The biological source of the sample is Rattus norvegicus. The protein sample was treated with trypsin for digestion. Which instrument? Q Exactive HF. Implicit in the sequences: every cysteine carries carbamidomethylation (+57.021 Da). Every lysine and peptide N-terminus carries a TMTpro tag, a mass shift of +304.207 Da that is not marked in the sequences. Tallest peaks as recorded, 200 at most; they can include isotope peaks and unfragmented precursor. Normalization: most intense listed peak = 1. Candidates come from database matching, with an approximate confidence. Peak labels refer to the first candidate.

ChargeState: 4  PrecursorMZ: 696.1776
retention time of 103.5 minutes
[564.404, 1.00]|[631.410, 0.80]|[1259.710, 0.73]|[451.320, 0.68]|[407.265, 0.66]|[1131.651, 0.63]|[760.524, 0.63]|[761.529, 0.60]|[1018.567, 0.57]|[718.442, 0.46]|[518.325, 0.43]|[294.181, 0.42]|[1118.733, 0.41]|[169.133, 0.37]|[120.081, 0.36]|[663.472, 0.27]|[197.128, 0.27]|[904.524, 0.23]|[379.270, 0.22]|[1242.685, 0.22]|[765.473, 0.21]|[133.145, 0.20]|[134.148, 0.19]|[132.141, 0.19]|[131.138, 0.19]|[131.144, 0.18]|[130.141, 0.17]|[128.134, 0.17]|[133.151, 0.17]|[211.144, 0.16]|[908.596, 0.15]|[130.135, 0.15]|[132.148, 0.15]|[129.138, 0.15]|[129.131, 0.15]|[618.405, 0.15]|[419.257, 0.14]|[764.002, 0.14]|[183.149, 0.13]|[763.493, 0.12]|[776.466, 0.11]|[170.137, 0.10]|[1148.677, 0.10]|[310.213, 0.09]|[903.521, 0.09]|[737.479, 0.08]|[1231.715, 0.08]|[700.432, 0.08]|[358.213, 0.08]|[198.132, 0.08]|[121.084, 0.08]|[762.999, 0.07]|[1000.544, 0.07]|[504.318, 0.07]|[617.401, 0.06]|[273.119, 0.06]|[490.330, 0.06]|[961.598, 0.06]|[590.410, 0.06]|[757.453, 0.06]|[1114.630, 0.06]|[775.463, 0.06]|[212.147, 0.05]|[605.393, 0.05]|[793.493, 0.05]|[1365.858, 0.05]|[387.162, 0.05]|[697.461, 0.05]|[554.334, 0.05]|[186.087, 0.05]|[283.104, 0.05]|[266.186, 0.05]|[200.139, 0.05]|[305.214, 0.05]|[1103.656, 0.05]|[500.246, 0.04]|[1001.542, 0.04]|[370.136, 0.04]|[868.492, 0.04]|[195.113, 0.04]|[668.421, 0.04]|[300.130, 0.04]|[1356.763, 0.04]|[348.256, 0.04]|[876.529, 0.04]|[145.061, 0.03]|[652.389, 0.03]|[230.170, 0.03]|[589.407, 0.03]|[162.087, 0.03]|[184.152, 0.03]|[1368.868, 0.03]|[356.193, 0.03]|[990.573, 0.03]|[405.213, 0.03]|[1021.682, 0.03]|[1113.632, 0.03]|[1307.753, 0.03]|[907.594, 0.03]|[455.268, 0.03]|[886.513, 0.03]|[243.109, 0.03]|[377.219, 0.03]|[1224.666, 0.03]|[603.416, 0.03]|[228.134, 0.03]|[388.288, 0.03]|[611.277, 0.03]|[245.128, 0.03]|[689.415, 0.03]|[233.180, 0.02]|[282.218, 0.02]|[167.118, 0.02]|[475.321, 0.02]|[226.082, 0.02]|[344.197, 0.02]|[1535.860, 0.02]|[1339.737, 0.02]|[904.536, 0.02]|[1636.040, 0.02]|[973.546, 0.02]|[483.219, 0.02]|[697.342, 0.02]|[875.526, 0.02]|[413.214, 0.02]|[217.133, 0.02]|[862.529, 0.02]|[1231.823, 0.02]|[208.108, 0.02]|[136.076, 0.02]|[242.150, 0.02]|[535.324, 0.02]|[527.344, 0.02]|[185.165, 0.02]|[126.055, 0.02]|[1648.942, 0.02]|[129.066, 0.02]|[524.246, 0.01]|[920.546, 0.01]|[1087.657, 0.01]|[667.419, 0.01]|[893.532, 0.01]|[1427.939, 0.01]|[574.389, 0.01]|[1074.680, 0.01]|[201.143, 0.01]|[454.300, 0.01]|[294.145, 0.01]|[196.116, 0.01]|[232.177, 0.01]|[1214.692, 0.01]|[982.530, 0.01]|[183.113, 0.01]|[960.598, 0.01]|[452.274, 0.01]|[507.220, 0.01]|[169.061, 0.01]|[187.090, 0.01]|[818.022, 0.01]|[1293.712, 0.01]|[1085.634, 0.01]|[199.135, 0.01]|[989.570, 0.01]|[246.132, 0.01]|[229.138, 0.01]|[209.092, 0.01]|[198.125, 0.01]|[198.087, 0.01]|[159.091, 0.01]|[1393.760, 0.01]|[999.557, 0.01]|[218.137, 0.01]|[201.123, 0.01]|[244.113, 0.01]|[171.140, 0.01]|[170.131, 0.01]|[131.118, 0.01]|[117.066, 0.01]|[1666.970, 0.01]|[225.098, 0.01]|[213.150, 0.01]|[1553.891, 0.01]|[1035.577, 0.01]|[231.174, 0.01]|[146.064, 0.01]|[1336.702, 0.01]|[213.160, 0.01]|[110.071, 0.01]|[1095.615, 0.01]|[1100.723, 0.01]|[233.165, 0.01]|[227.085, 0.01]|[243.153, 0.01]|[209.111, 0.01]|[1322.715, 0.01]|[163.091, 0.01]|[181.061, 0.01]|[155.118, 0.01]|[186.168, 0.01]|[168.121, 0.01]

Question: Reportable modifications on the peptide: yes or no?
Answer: Nope.

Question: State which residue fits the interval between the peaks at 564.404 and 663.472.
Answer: Subtraction gives 99.068, which matches the residue mass of valine (V) (99.068).

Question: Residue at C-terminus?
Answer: Lysine, i.e. K.

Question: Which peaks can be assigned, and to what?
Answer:
- 451.320: y1 +K
- 564.404: y2 +I
- 663.472: y3 +V
- 760.524: y4 +P
- 907.594: y5 +F
- 454.300: y5^2+
- 419.257: b1 +N
- 518.325: b2 +V
- 631.410: b3 +L
- 718.442: b4 +S
- 775.463: b5 +G
- 903.521: b6 +Q
- 700.432: b4-H2O
- 757.453: b5-H2O
- 999.557: b7-H2O
- 1000.544: b7-NH3
- 1113.632: b8-NH3
- 490.330: a2
- 603.416: a3
- 875.526: a6
- 273.119: int(SGQ)
- 294.181: int(PPV)
- 300.130: int(GQN)
- 310.213: int(PVI)
- 344.197: int(FPV)
- 356.193: int(QNL)
- 358.213: int(PLF)
- 387.162: int(SGQN)
- 407.265: int(PPVI)
- 413.214: int(GQNL)
- 455.268: int(PLFP)
- 504.318: int(PPVIP)
- 554.334: int(PLFPV)
- 617.401: int(PPVIPL)
- 667.419: int(PVIPLF)
- 120.081: Imm-F
- 305.214: intact tag
- 128.134: reporter
- 129.131: reporter
- 129.138: reporter
- 130.135: reporter
- 130.141: reporter
- 131.138: reporter
- 131.144: reporter
- 132.141: reporter
- 132.148: reporter
- 133.145: reporter
- 133.151: reporter
- 134.148: reporter
- 121.084: Imm-F iso1
- 761.529: y4 iso1
- 1001.542: b7-NH3 iso1

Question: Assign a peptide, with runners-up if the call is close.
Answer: NVLSGQNLQPPVIPLFPVIK, probability 99%

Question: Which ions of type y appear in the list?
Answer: y1, y2, y3, y4 and y5.

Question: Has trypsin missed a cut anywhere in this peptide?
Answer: It has none.

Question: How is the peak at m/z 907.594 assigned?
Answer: The peak at m/z 907.594 is y5: the last 5 residues (FPVIK), charge 1+.

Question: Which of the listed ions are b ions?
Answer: b1, b2, b3, b4, b5 and b6.